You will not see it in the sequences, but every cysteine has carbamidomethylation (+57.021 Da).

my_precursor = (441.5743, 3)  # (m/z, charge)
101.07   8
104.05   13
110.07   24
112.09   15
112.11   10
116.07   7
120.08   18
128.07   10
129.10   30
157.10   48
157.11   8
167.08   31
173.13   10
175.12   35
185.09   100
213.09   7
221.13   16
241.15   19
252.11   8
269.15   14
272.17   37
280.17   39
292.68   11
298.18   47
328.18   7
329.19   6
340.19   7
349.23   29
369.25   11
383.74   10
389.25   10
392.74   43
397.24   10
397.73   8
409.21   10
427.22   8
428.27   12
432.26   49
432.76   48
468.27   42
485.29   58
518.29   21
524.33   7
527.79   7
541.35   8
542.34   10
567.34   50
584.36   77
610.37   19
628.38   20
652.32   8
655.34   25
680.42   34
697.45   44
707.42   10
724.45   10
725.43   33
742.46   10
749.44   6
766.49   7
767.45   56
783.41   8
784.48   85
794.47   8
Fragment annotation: 175.12 is y1 | 389.25 is y3 | 518.29 is y4 | 328.18 is y5^2 | 783.41 is y6 | 527.79 is y9^2 | 269.15 is b2 | 340.19 is b3 | 427.22 is b4 | 157.11 is y1-H2O | 409.21 is b4-H2O | 112.11 is a1 | 241.15 is a2 | 101.07 is Q immonium | 110.07 is H immonium | 112.09 is R-NH3 immonium
Proposed peptide: [+26.0157]-IEASLQHEITR
Posterior probability: 0.35
Competing matches: something else (prob. 0.65)

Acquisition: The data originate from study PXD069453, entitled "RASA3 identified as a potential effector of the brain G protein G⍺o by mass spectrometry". The sample was sourced from Mus musculus. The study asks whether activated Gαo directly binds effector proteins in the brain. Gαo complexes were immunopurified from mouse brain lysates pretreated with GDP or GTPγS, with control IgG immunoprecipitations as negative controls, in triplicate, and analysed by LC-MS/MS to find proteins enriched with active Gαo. Conditions of this sample: material: whole brain lysate immunoprecipitate; treatment: control IgG IP; extract: gel plug in-gel tryptic digest. Protease for the digest: trypsin. Spectra were recorded on Q Exactive Plus using HCD fragmentation.